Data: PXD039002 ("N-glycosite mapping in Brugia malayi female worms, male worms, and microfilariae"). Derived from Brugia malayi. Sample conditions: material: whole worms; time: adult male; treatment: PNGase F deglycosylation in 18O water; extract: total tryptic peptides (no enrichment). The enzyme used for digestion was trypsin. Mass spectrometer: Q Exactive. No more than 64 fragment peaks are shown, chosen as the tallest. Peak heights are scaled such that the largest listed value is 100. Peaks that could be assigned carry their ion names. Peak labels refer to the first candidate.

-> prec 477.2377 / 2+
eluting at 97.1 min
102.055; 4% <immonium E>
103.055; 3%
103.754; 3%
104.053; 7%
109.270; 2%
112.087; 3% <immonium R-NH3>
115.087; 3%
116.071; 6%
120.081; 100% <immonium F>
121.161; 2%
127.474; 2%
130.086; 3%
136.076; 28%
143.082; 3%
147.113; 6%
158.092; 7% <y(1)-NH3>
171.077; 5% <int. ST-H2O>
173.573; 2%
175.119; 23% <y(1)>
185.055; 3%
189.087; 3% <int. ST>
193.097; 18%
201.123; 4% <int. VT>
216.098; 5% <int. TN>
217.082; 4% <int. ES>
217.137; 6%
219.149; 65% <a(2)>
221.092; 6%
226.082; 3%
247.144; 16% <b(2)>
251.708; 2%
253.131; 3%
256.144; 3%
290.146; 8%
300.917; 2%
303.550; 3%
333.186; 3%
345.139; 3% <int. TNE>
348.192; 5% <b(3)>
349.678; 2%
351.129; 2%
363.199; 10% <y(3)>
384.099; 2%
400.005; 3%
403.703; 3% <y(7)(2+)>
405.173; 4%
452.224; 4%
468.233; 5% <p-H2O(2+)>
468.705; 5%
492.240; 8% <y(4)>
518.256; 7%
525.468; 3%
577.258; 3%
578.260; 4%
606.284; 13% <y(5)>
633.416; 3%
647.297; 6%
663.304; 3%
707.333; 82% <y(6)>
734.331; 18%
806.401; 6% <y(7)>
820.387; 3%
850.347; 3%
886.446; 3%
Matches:
1) FVTNESTR, probability 99%
PTMs: none
Monoisotopic mass: 952.4614 Da
Matched intensity: 64%
Cleavages seen: 6 of 7
Residues the ladder does not order: S6-T7